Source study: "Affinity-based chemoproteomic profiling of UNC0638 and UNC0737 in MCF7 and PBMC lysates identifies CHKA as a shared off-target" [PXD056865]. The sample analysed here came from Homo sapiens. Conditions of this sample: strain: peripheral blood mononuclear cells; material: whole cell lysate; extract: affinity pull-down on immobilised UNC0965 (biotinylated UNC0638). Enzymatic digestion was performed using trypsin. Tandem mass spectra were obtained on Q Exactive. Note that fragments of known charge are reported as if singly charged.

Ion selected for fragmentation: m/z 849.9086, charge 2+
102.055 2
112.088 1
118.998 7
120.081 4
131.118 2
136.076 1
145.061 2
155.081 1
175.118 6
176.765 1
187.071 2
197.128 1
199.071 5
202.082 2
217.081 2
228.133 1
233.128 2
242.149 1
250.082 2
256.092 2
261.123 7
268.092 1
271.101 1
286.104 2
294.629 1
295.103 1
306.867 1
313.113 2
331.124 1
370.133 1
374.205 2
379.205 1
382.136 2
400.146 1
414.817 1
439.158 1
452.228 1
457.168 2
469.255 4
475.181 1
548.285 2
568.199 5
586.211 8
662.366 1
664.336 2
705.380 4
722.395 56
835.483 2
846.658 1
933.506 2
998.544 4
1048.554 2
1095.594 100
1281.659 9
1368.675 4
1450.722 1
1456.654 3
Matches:
  GGSESGEPYIPGVFFR (near certain, 99%)
Formula: C78H111N19O24
Monoisotopic mass: 1697.8049 Da
Explained intensity: 80%
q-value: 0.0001
From protein: Ribosome assembly protein METTL17, mitochondrial (METTL17, Q9H7H0)
Position in protein: 233-248
Measured neutral mass: 1697.803 Da
Marked peaks:
1095.594 y9
722.395 y6
1281.659 y11
586.211 b7-H2O
261.123 PY internal
175.118 y1
199.071 SE-H2O internal
120.081 F immonium
998.544 y8
469.255 y3
233.128 PY-CO internal
835.483 y7
313.113 b4-H2O
187.071 GE internal
202.082 b3
217.081 SE internal
102.055 E immonium
374.205 PYI internal
548.285 PGVFF internal
145.061 GS internal
457.168 b6-H2O
331.124 b4
155.081 PG internal
136.076 Y immonium
452.228 y3-NH3
400.146 b5-H2O
475.181 b6
112.088 R-NH3 immonium